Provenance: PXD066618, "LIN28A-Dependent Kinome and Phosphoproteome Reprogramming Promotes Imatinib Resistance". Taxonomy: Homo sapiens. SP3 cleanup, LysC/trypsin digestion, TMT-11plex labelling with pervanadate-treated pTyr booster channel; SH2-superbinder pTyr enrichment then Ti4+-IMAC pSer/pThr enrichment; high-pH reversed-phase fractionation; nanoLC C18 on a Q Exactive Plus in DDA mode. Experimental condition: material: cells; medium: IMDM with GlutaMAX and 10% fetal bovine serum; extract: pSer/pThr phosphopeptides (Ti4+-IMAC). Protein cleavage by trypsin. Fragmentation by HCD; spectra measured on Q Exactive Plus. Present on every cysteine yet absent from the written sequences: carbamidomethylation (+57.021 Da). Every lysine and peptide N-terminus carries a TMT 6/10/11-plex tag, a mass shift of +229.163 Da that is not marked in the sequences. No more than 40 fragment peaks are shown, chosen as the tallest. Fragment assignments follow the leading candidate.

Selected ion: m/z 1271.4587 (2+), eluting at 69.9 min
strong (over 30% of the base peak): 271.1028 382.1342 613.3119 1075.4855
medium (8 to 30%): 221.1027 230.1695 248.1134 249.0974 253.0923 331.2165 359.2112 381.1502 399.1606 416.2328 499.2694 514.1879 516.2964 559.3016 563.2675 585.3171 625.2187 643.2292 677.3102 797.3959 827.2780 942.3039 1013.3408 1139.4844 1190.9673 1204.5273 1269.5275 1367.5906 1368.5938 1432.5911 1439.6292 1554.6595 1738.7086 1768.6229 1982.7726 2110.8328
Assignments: y2 +HD (271.1028), y3 +Q (399.1606), y4 +D (514.1879), y5 +E (643.2292), b1 +E (359.2112), b2 +G (416.2328), b3 +M[Oxidation] (563.2675), b4 +N (677.3102), b8 (1139.4844), y2-H2O (253.0923), y3-H2O (381.1502), y3-NH3 (382.1342), y5-H2O (625.2187), y7-H3PO4 (827.2780), y8-H3PO4 (942.3039), y9-H3PO4 (1013.3408), b3-CH4SO (499.2694), b4-CH4SO (613.3119), b6-CH4SO (797.3959), b8-CH4SO (1075.4855), b9-CH4SO (1204.5273), b10-CH4SO (1367.5906), a1 (331.2165), intact tag (230.1695), b10-CH4SO M+1 (1368.5938)
Candidate peptides:
  EGM[Oxidation]NPSYDEYADS[Phospho]DEDQHD 0.99
Matched intensity: 72% | Bond coverage: 9 of 18 | Protein match: FACT complex subunit SSRP1 (SSRP1, Q08945) | Species: Homo sapiens | Neutral mass: 2540.903 Da | Termini: one end was not made by the enzyme | Residues the ladder does not order: P5-D8, E9-D14, H18-D19